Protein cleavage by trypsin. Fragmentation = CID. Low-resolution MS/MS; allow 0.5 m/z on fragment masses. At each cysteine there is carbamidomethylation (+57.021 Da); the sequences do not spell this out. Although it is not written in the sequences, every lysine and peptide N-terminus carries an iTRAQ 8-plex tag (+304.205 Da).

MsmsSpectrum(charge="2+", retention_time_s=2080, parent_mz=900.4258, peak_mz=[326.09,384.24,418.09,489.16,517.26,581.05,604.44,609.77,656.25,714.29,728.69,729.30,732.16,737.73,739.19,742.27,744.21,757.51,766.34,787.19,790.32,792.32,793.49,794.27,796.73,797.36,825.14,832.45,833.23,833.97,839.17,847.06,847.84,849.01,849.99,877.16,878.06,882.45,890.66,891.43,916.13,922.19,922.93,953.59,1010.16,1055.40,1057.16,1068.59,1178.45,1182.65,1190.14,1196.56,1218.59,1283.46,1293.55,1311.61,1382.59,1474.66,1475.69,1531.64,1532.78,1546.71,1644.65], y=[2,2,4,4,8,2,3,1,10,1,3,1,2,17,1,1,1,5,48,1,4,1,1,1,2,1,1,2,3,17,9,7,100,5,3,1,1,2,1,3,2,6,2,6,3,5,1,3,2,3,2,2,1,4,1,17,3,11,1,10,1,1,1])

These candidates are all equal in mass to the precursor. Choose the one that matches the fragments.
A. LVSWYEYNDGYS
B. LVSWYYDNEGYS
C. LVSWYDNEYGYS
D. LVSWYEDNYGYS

C, peptide LVSWYDNEYGYS.

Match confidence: 99%
Annotation: y3 326.09; y4 489.16; y6 732.16; y8 1010.16; y10 1283.46; y11 1382.59; b1 418.09; b2 517.26; b3 604.44; b4 790.32; b5 953.59; b6 1068.59; b7 1182.65; b8 1311.61; b9 1474.66; b10 1531.64; precursor-18^2+ 891.43; b9 iso1 1475.69; b10 iso1 1532.78